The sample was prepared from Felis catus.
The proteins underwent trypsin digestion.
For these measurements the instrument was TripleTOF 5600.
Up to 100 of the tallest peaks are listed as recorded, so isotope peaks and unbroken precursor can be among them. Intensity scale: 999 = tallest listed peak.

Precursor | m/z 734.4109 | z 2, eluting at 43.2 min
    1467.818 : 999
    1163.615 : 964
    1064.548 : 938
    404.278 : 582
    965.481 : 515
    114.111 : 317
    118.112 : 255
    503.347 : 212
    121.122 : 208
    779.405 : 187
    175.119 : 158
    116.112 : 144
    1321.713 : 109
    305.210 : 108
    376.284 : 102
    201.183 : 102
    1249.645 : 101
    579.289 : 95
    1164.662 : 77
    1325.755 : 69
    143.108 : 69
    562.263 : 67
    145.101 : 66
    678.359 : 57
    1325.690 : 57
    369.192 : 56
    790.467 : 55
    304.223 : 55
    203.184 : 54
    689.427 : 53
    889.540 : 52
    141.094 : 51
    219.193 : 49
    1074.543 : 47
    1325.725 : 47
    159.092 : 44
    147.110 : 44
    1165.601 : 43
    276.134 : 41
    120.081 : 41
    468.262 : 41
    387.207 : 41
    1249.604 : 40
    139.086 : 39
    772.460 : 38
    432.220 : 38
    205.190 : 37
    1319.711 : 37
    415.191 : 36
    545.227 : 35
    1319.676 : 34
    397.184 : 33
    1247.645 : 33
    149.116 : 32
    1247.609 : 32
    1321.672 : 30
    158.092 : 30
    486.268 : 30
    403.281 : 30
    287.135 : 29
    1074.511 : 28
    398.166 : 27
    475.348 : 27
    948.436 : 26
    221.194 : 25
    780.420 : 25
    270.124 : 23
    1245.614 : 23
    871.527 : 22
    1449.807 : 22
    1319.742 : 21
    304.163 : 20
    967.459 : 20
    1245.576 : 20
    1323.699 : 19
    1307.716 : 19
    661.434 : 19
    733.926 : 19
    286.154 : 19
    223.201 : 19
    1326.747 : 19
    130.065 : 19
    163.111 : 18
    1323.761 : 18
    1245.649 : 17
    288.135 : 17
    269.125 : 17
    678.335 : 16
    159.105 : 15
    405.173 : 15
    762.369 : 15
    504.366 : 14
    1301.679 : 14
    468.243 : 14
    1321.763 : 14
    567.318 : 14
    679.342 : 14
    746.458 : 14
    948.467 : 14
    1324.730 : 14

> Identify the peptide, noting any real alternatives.
1. [+304.2054]-VVWTVFQER	99%

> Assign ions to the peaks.
p at 1467.818 | y8 at 1064.548 | b1 at 404.278 | y7 at 965.481 | tag reporter at 114.111 | tag reporter at 118.112 | b2 at 503.347 | tag reporter at 121.122 | y6 at 779.405 | y1 at 175.119 | tag reporter at 116.112 | cleaved tag at 305.210 | a1 at 376.284 | y4 at 579.289 | b7 at 1164.662 | y4-NH3 at 562.263 | y5 at 678.359 | b4 at 790.467 | b3 at 689.427 | b5 at 889.540 | immonium W at 159.092 | int(FQ) at 276.134 | b4-H2O at 772.460 | y3 at 432.220 | y3-NH3 at 415.191 | y1-NH3 at 158.092 | int(VWTV) at 486.268 | y2-NH3 at 287.135 | a2 at 475.348 | int(WT-H2O) at 270.124 | b5-H2O at 871.527 | y2 at 304.163 | a3 at 661.434 | y2-H2O at 286.154 | int(WT) at 288.135 | int(FQE) at 405.173 | y6-NH3 at 762.369 | y7-NH3 at 948.467

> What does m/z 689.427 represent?
The m/z 689.427 peak is b3, meaning the first 3 residues (VVW), charge 1+.

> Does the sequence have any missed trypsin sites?
The peptide contains none.

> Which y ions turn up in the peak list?
y1, y2, y3, y4, y5, y6, y7 and y8.

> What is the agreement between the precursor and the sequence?
A theoretical m/z of 734.4167 puts the error at -7.9 ppm.